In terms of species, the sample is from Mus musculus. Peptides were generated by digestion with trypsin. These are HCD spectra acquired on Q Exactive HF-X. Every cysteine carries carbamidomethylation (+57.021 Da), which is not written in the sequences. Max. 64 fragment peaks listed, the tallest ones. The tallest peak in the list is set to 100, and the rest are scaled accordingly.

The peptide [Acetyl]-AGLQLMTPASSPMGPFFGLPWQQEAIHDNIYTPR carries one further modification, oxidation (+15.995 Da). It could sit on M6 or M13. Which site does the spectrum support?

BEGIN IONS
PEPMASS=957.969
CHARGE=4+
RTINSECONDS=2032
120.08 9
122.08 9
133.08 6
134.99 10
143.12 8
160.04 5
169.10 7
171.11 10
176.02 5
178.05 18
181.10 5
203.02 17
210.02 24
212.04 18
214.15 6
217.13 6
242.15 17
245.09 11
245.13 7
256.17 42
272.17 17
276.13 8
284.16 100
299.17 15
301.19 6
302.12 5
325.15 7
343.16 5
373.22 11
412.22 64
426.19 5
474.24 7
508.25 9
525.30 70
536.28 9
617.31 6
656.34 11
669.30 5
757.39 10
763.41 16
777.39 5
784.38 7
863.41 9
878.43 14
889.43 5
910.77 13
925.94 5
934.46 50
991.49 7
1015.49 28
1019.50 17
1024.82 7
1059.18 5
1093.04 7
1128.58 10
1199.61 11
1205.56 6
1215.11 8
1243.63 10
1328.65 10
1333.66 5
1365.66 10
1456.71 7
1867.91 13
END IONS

Evidence: b6 at 656.34, y23^3 at 910.77 and y23^2 at 1365.66. Fits M13. Does not fit M6. M13 carries the modification: [Acetyl]-AGLQLMTPASSPM[Oxidation]GPFFGLPWQQEAIHDNIYTPR.

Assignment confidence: 99%
Identified fragments: b3 284.16, b5 525.30, b4 412.22, y15^2 934.46, a3 256.17, y8 1015.49, y17^2 1019.50, y2 272.17, internal LQ 242.15, y6 763.41, internal GLQ 299.17, y7 878.43, y23^3 910.77, y15 1867.91, y10 1199.61, y3 373.22, internal PM[Oxidation] 245.09, b6 656.34, y23^2 1365.66, b7 757.39, y11 1328.65, y21^2 1243.63, y9 1128.58, internal GL 171.11, imm F 120.08, y8^2 508.25, y4 536.28, internal GL-28 143.12, y20^2 1215.11, internal PA 169.10, y13-17^2 784.38, internal QLMT 474.24, y27^3 1024.82, y12 1456.71, internal LM 245.13, y18^2 1093.04, internal LQ-28 214.15, internal PM[Oxidation]G 302.12, internal DNI 343.16, y23-64^2 1333.66, internal PWQQE 669.30, y15-17^2 925.94